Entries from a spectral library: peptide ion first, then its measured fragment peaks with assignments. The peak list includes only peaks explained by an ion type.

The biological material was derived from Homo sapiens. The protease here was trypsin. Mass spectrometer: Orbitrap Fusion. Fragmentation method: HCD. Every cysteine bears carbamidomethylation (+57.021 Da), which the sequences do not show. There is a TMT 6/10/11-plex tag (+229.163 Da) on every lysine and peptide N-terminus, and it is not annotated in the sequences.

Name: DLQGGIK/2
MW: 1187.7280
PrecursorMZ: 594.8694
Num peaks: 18
230.170 100 whole tag
345.197 41 b1
376.276 59 y1
430.286 15 a2
458.281 21 b2
489.360 8 y2
546.383 11 y3
558.345 7 a3
585.865 9 prec-H2O²⁺
586.338 17 b3
586.375 29 y4-NH3
603.403 35 y4
643.365 7 b4
682.368 8 b5-H2O
700.376 10 b5
731.464 21 y5
813.472 19 b6
844.545 28 y6
Certainty: high, 99%

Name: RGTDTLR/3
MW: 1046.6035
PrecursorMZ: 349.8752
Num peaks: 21
112.087 17 imm. R-NH3
158.092 20 y1-NH3
175.119 95 y1
187.144 10 internal-TL-CO
193.639 11 b1²⁺
215.139 5 internal-TL
217.082 5 internal-TD
230.170 38 whole tag
271.176 9 y2-NH3
288.203 23 y2
330.187 100 b4²⁺
371.705 6 b5-H2O²⁺
380.711 18 b5²⁺
389.250 54 y3
426.267 15 b2-NH3
486.268 9 y4-H2O
504.278 20 y4
527.314 6 b3-NH3
642.340 12 b4-NH3
659.368 6 b4
662.348 15 y6
Certainty: high, 99%